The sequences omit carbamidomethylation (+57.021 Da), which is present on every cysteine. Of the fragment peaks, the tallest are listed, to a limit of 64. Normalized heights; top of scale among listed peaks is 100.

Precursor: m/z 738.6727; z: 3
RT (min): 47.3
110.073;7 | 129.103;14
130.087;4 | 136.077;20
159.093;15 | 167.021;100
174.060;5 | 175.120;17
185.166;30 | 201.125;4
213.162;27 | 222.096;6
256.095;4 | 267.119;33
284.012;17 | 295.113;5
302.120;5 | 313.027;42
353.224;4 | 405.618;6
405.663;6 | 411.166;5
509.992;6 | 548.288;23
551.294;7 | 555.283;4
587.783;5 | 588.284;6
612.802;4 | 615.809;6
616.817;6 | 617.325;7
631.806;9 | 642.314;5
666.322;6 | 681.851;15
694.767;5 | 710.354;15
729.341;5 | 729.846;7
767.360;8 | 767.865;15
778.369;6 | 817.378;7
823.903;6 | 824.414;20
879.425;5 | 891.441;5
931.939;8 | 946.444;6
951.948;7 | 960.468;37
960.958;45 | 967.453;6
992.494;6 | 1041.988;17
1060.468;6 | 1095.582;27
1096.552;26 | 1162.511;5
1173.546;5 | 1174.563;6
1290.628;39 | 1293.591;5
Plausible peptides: {"MYGSELDADHPGFKDNVYR": 0.99}
Modified residues: none
Formula: C97H140N26O32S
Bond coverage: 10 of 18
Observed mass: 2212.996 Da
Order not fixed by the main ion series: S4-E5, D7-D9, P11-K14, N16-Y18
What each peak is: 110.073 -> immonium H; 136.077 -> immonium Y; 175.120 -> y1; 267.119 -> a2; 295.113 -> b2; 548.288 -> y9^2+; 551.294 -> y4; 616.817 -> y10^2+; 666.322 -> y5; 767.360 -> y13^2+; 767.865 -> y13^2+ isotope; 823.903 -> y14^2+; 879.425 -> y15-H2O^2+; 931.939 -> y16^2+; 951.948 -> y17-NH3^2+; 1041.988 -> y18^2+

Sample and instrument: The sample was prepared from Homo sapiens. The fragments were produced by HCD.